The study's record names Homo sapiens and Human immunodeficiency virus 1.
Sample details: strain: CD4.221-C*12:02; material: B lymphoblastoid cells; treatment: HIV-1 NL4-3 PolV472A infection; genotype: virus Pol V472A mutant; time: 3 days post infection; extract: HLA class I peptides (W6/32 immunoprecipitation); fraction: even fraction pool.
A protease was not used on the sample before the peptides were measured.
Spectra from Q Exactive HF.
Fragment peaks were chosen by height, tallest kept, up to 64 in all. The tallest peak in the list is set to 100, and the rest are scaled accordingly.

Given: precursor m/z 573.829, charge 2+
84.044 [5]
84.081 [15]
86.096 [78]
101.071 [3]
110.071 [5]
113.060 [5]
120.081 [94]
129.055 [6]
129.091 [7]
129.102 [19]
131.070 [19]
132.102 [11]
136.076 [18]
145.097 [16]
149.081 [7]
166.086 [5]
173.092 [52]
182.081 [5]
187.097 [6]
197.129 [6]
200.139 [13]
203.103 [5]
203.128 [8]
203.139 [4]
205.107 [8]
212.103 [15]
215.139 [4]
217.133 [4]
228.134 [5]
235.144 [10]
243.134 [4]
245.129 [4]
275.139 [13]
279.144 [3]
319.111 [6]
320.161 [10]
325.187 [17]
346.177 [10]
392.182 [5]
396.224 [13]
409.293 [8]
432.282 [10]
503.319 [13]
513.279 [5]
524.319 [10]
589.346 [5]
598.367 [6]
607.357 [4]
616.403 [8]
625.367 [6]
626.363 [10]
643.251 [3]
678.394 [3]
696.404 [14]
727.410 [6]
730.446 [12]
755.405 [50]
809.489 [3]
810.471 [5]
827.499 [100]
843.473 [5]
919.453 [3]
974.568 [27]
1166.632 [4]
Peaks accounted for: y1 +L at 132.102, y2 +A at 203.139, y4 +KT at 432.282, y5 +A at 503.319, y6 +L at 616.403, y7 +N at 730.446, y8 +P at 827.499, y9 +F at 974.568, b2 +TA at 173.092, b3 +F at 320.161, b8 at 843.473, y8-H2O at 809.489, y8-NH3 at 810.471, a2 at 145.097, internal AK at 200.139, internal PN at 212.103, internal FP-CO at 217.133, internal NL at 228.134, internal FP at 245.129, internal PNL at 325.187, internal PNLA at 396.224, internal PNLAK at 524.319, internal PNLAKT at 625.367, imm. K-NH3 at 84.081, imm. L/I at 86.096, imm. F at 120.081
Best hit: TAFPNLAKTAL 99%
Explained intensity: 64%; Bonds covered: 9 of 10; Source protein: Protein FAM200C (FAM200C, Q8IZ13); Location: 522-532; Organism: Homo sapiens